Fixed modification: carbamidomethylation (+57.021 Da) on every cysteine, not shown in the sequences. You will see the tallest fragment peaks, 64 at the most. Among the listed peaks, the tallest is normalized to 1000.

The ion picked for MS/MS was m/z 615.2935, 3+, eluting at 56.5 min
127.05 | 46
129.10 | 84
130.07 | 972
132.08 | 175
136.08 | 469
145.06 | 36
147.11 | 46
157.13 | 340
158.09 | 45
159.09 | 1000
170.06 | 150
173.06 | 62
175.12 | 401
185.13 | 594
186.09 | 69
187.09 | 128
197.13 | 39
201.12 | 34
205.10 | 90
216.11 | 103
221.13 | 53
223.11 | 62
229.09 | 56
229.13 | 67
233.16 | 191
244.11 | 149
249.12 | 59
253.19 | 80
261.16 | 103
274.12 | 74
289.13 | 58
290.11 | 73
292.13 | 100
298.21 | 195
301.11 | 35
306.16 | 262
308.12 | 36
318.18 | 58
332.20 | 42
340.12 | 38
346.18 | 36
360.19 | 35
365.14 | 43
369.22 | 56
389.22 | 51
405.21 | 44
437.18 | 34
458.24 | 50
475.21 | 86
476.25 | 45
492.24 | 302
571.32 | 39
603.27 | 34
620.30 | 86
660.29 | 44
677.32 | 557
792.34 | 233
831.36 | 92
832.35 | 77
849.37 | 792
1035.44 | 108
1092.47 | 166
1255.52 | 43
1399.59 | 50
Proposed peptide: IALFGSYGWGDGQWMR (99%)
Mods: none | Precursor error: +4.1 ppm | Bonds covered: 13 of 15 | Measured neutral mass: 1842.859 Da
Labelled peaks:
127.05 | 46 "internal-GS-H2O"
129.10 | 84 "unassigned"
130.07 | 972 "unassigned"
132.08 | 175 "unassigned"
136.08 | 469 "Y immonium"
145.06 | 36 "internal-GS"
147.11 | 46 "unassigned"
157.13 | 340 "a2"
158.09 | 45 "y1-NH3"
159.09 | 1000 "W immonium"
170.06 | 150 "unassigned"
173.06 | 62 "internal-GD"
175.12 | 401 "y1"
185.13 | 594 "b2"
186.09 | 69 "internal-GQ"
187.09 | 128 "unassigned"
197.13 | 39 "unassigned"
201.12 | 34 "unassigned"
205.10 | 90 "internal-FG"
216.11 | 103 "internal-GW-CO"
221.13 | 53 "unassigned"
223.11 | 62 "unassigned"
229.09 | 56 "unassigned"
229.13 | 67 "unassigned"
233.16 | 191 "internal-LF-CO"
244.11 | 149 "internal-GW"
249.12 | 59 "unassigned"
253.19 | 80 "unassigned"
261.16 | 103 "internal-LF"
274.12 | 74 "internal-FGS-H2O"
289.13 | 58 "y2-NH3"
290.11 | 73 "internal-GSY-H2O"
292.13 | 100 "internal-FGS"
298.21 | 195 "b3"
301.11 | 35 "internal-DGQ"
306.16 | 262 "y2"
308.12 | 36 "internal-GSY"
318.18 | 58 "internal-LFG"
332.20 | 42 "internal-ALF"
340.12 | 38 "unassigned"
346.18 | 36 "unassigned"
360.19 | 35 "unassigned"
365.14 | 43 "internal-GSYG"
369.22 | 56 "unassigned"
389.22 | 51 "internal-ALFG"
405.21 | 44 "internal-LFGS"
437.18 | 34 "unassigned"
458.24 | 50 "unassigned"
475.21 | 86 "y3-NH3"
476.25 | 45 "unassigned"
492.24 | 302 "y3"
571.32 | 39 "b6-H2O"
603.27 | 34 "y4-NH3"
620.30 | 86 "y4"
660.29 | 44 "y5-NH3"
677.32 | 557 "y5"
792.34 | 233 "y6"
831.36 | 92 "y7-H2O"
832.35 | 77 "y7-NH3"
849.37 | 792 "y7"
1035.44 | 108 "y8"
1092.47 | 166 "y9"
1255.52 | 43 "y10"
1399.59 | 50 "y12"

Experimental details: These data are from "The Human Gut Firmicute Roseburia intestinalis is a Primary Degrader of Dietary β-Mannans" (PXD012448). Taxon: Roseburia intestinalis L1-82. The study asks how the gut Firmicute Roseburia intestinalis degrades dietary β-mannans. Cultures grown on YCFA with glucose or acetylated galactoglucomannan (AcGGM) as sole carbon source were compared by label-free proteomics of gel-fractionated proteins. Sample details: strain: L1-82; genome: PRJNA30005; medium: YCFA with 0.5% glucose; time: mid-exponential phase. The proteins had been digested by trypsin. Fragmentation by HCD; spectra measured on Q Exactive.